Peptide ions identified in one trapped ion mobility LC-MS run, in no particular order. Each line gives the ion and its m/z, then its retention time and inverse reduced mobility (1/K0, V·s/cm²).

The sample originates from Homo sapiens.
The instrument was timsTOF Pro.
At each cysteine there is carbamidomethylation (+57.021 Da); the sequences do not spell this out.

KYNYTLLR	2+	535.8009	34.2	0.901
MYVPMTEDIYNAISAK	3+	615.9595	83.3	0.884
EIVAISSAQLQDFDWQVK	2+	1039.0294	85.6	1.199
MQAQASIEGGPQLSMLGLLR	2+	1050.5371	89.4	1.225
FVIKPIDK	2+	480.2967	36.5	0.865
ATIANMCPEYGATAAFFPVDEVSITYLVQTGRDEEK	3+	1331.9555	102.0	1.197
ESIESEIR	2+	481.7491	33.2	0.827
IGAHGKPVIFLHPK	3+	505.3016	29.8	0.838
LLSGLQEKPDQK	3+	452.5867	29.9	0.795
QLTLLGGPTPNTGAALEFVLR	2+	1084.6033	99.3	1.225
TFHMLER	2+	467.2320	29.5	0.830
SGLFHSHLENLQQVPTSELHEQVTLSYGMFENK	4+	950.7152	76.0	1.141
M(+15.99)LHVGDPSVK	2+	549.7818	25.9	0.881
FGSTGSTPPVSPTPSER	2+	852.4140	58.9	1.083
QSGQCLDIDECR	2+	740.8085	34.3	0.987
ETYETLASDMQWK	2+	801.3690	63.8	1.070
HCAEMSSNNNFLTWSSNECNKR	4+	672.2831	44.4	0.924
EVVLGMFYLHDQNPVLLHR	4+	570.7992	77.8	0.877
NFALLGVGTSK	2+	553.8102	60.0	0.892
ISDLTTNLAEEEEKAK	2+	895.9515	45.5	1.152
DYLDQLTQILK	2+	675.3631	96.1	0.982
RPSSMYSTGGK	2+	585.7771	8.2	0.880
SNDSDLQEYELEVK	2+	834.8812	53.8	1.069
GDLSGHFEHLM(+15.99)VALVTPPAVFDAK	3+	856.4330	80.4	0.977
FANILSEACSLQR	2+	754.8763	66.3	1.026
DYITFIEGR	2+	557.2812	67.4	0.897
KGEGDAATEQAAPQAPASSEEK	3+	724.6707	24.6	0.870
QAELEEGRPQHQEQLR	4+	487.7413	23.0	0.845
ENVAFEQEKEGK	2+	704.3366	22.3	0.992
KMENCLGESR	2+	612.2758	16.0	0.917
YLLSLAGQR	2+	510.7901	51.9	0.866
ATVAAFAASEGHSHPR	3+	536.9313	25.4	0.837
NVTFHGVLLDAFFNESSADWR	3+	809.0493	95.4	0.900
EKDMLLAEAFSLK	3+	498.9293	73.0	0.819
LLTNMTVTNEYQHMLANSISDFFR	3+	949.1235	103.4	1.028
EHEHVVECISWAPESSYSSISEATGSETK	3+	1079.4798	61.0	1.077
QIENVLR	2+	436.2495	33.2	0.811
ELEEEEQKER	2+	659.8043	14.8	0.953
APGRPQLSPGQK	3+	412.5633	19.4	0.786